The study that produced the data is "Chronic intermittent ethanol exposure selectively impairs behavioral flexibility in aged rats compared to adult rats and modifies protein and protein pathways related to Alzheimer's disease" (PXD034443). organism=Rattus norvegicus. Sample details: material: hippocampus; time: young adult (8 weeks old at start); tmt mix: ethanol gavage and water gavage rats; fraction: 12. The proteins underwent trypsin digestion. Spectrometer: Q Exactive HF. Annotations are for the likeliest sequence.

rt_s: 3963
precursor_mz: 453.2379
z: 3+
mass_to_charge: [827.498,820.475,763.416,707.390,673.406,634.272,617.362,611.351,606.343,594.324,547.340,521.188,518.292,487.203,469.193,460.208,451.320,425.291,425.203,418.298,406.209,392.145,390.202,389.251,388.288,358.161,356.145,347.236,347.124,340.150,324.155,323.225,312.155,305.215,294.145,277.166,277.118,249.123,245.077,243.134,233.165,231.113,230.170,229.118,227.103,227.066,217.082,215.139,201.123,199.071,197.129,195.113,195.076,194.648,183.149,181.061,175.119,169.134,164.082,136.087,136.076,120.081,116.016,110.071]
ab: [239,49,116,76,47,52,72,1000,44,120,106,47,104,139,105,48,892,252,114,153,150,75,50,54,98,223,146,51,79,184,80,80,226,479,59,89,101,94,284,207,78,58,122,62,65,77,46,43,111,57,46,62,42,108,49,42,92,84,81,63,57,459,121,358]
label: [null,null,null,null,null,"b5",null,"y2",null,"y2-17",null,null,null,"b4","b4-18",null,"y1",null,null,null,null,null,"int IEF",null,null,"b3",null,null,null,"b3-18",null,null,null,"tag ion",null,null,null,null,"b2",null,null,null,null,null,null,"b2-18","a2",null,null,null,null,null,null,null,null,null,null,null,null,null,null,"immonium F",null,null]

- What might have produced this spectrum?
  EDIEFIC(+57.02)K(+304.21) (almost certain)

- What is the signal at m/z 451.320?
  The signal at m/z 451.320 corresponds to y1, namely the last residue (K), charge 1+.